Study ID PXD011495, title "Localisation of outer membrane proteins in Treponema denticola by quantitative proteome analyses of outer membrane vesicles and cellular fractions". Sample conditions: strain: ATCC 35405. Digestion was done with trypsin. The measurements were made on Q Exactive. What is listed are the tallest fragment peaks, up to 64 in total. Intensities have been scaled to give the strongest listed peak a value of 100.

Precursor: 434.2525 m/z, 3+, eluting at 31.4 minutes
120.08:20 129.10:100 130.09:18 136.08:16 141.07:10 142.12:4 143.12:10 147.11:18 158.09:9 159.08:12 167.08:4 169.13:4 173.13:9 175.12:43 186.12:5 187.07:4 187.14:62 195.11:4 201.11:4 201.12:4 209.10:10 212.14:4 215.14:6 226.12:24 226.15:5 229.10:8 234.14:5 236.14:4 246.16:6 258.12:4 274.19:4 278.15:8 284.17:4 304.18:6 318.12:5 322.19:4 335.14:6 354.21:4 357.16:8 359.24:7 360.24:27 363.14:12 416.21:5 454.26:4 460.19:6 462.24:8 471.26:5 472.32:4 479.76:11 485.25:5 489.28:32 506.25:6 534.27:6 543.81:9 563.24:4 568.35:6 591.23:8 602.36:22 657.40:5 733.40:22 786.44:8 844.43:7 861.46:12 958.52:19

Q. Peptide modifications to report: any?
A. No, nothing to report.

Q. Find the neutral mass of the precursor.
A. Computed: 1299.736 Da. Method: (m/z − 1.00728) × 3.

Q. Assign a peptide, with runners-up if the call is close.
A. TIKPQMLEGKR
Reliability: very strong, 99%

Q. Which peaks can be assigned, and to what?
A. 158.09: y1-NH3 | 175.12: y1 | 187.14: a2 | 215.14: b2 | 236.14: y4-H2O++ | 354.21: internal-KPQ | 357.16: internal-PQM | 360.24: y3 | 471.26: b8++ | 479.76: y8++ | 485.25: internal-KPQM | 489.28: y4 | 543.81: y9++ | 568.35: b5 | 602.36: y5 | 733.40: y6 | 844.43: y7-NH3 | 861.46: y7 | 958.52: y8

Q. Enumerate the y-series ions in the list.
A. y1, y3, y4, y5, y6, y7, y8 and y9.

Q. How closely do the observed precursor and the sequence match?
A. Theoretical m/z 434.2517; mass error +1.8 ppm.